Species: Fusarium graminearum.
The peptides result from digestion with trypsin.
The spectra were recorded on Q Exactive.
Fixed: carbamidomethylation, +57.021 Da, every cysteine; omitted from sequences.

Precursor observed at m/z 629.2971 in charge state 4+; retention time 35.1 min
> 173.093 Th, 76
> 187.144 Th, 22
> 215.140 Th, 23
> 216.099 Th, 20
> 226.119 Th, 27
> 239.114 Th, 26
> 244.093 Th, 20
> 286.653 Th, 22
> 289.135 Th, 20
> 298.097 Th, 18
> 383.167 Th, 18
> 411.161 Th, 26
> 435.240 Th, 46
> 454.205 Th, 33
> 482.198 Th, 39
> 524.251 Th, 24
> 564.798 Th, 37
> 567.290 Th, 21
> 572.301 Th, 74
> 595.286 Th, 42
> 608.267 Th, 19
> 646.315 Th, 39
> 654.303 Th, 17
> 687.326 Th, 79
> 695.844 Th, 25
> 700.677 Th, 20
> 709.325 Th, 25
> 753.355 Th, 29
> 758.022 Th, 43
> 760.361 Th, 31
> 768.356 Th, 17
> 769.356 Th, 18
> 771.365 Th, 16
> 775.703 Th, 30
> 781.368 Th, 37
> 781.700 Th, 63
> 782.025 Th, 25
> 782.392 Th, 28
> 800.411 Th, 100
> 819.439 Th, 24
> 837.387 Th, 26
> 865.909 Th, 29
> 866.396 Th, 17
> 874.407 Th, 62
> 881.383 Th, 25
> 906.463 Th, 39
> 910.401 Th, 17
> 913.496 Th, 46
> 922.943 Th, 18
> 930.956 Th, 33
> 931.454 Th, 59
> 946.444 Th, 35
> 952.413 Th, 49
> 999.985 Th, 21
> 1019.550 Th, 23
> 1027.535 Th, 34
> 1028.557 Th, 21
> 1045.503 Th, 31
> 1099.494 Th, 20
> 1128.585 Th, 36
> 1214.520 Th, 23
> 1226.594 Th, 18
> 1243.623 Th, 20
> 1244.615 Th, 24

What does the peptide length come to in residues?
23 residues.

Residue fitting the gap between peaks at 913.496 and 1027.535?
Here the gap is 114.039, a match for asparagine (N) with its residue mass of 114.043.

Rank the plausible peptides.
1) ATAGDTHLGGQDFDTNLLDHCKK	0.99

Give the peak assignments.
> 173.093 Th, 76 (b2)
> 187.144 Th, 22 (unknown)
> 215.140 Th, 23 (unknown)
> 216.099 Th, 20 (int(TN))
> 226.119 Th, 27 (b3-H2O)
> 239.114 Th, 26 (int(TH))
> 244.093 Th, 20 (int(QD))
> 286.653 Th, 22 (y4++)
> 289.135 Th, 20 (int(CK))
> 298.097 Th, 18 (int(HC))
> 383.167 Th, 18 (unknown)
> 411.161 Th, 26 (int(GDTH))
> 435.240 Th, 46 (y3)
> 454.205 Th, 33 (unknown)
> 482.198 Th, 39 (unknown)
> 524.251 Th, 24 (unknown)
> 564.798 Th, 37 (y9++)
> 567.290 Th, 21 (unknown)
> 572.301 Th, 74 (y4)
> 595.286 Th, 42 (unknown)
> 608.267 Th, 19 (unknown)
> 646.315 Th, 39 (unknown)
> 654.303 Th, 17 (unknown)
> 687.326 Th, 79 (y5)
> 695.844 Th, 25 (y11++)
> 700.677 Th, 20 (unknown)
> 709.325 Th, 25 (unknown)
> 753.355 Th, 29 (y12++)
> 758.022 Th, 43 (unknown)
> 760.361 Th, 31 (unknown)
> 768.356 Th, 17 (unknown)
> 769.356 Th, 18 (unknown)
> 771.365 Th, 16 (unknown)
> 775.703 Th, 30 (unknown)
> 781.368 Th, 37 (y21+++)
> 781.700 Th, 63 (y21+++ iso1)
> 782.025 Th, 25 (unknown)
> 782.392 Th, 28 (unknown)
> 800.411 Th, 100 (y6)
> 819.439 Th, 24 (unknown)
> 837.387 Th, 26 (y14-NH3++)
> 865.909 Th, 29 (unknown)
> 866.396 Th, 17 (unknown)
> 874.407 Th, 62 (y15++)
> 881.383 Th, 25 (unknown)
> 906.463 Th, 39 (unknown)
> 910.401 Th, 17 (unknown)
> 913.496 Th, 46 (y7)
> 922.943 Th, 18 (unknown)
> 930.956 Th, 33 (y16++)
> 931.454 Th, 59 (y16++ iso1)
> 946.444 Th, 35 (unknown)
> 952.413 Th, 49 (unknown)
> 999.985 Th, 21 (unknown)
> 1019.550 Th, 23 (unknown)
> 1027.535 Th, 34 (y8)
> 1028.557 Th, 21 (unknown)
> 1045.503 Th, 31 (unknown)
> 1099.494 Th, 20 (unknown)
> 1128.585 Th, 36 (y9)
> 1214.520 Th, 23 (unknown)
> 1226.594 Th, 18 (y10-NH3)
> 1243.623 Th, 20 (y10)
> 1244.615 Th, 24 (y10 iso1)

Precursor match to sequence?
Error -0.5 ppm vs. calculated m/z 629.2974.